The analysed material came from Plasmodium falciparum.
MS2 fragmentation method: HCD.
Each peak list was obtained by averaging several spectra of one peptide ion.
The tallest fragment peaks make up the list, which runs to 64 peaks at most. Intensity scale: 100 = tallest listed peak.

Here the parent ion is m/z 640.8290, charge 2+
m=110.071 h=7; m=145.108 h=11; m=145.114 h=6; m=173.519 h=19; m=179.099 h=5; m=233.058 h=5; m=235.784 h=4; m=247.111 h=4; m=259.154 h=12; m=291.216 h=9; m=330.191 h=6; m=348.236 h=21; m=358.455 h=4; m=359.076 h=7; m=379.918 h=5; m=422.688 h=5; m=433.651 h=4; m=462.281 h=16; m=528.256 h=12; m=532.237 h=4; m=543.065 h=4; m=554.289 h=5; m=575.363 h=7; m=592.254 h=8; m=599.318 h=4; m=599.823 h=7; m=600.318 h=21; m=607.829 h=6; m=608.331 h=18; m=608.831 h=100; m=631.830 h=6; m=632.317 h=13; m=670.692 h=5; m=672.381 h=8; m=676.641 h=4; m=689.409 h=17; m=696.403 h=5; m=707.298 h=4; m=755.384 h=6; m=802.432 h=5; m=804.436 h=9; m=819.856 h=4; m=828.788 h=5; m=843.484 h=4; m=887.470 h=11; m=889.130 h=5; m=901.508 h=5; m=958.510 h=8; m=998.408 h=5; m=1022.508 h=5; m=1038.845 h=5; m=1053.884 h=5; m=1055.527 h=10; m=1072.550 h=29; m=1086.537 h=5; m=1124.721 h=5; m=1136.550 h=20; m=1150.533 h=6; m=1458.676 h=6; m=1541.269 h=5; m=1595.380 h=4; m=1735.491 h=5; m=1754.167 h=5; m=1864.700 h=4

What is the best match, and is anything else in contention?
[+144.1021]-NAM[+15.9949]DNLNGK[+144.1021]
Assignment confidence: 99%

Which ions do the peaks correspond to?
p-CH4SO^2 608.83, y2 348.24, y5 689.41, y3 462.28, p-NH3^2 632.32, b1 259.15, b4-CH4SO 528.26, y7-CH4SO 887.47, intact tag 145.11, y1 291.22, y6 804.44, y8-CH4SO 958.51, b4 592.25, y5-NH3 672.38, y4 575.36, p-H2O^2 631.83, b6-CH4SO 755.38, b2 330.19, y8 1022.51

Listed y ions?
y1, y2, y3, y4, y5, y6 and y8.

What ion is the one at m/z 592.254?
That peak, m/z 592.254, is b4: the first 4 residues (NAMD), charge 1+.

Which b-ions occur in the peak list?
b1, b2 and b4.